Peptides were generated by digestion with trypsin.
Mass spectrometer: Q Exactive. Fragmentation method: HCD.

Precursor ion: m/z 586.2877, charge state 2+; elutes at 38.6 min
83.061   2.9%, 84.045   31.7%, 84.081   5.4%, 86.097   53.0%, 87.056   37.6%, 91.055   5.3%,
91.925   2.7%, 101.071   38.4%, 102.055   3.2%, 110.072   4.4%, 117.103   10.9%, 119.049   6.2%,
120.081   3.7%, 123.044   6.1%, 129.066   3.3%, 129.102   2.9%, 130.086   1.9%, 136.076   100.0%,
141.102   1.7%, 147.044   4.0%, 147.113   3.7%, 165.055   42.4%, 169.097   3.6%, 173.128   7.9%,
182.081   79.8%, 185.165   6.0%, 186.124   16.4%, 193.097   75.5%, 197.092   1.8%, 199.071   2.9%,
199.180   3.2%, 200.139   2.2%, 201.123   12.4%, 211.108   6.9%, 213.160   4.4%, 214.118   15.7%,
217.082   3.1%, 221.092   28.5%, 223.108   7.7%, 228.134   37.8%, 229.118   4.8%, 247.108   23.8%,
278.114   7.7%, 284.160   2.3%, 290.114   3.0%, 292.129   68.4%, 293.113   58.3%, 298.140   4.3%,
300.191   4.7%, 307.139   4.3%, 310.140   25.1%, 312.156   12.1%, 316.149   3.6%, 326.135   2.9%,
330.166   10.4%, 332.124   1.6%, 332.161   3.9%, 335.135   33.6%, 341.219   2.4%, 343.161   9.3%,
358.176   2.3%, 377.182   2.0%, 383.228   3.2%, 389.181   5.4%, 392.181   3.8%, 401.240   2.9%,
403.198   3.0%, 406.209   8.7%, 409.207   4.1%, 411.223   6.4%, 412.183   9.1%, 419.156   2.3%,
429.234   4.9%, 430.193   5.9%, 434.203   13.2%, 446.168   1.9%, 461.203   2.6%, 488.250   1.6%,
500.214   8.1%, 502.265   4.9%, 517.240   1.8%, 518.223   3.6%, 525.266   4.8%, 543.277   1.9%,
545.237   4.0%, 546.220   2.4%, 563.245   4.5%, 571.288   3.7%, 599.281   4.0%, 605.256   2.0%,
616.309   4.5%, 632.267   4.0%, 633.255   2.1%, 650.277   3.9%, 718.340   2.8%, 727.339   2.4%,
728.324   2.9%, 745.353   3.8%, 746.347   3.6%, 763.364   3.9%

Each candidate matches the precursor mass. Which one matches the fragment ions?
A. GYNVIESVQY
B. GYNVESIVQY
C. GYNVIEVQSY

Choice B, GYNVESIVQY.

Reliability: secure
Marked peaks: [(182.081, "y1"), (310.140, "y2"), (409.207, "y3"), (221.092, "b2"), (335.135, "b3"), (434.203, "b4"), (563.245, "b5"), (650.277, "b6"), (763.364, "b7"), (292.129, "y2-H2O"), (293.113, "y2-NH3"), (392.181, "y3-NH3"), (545.237, "b5-H2O"), (546.220, "b5-NH3"), (632.267, "b6-H2O"), (633.255, "b6-NH3"), (745.353, "b7-H2O"), (193.097, "a2"), (307.139, "a3"), (406.209, "a4"), (173.128, "internal SI-CO"), (185.165, "internal IV-CO"), (186.124, "internal NV-CO"), (199.071, "internal ES-H2O"), (200.139, "internal VQ-CO"), (201.123, "internal SI"), (211.108, "internal VE-H2O"), (213.160, "internal IV"), (214.118, "internal NV"), (217.082, "internal ES"), (228.134, "internal VQ"), (229.118, "internal VE"), (278.114, "internal YN"), (298.140, "internal VES-H2O"), (300.191, "internal SIV"), (312.156, "internal ESI-H2O"), (316.149, "internal VES"), (330.166, "internal ESI"), (341.219, "internal IVQ"), (343.161, "internal NVE"), (377.182, "internal YNV"), (429.234, "internal VESI"), (430.193, "internal NVES"), (84.045, "E-H2O immonium"), (86.097, "L/I immonium"), (87.056, "N immonium"), (101.071, "Q immonium"), (102.055, "E immonium"), (136.076, "Y immonium")]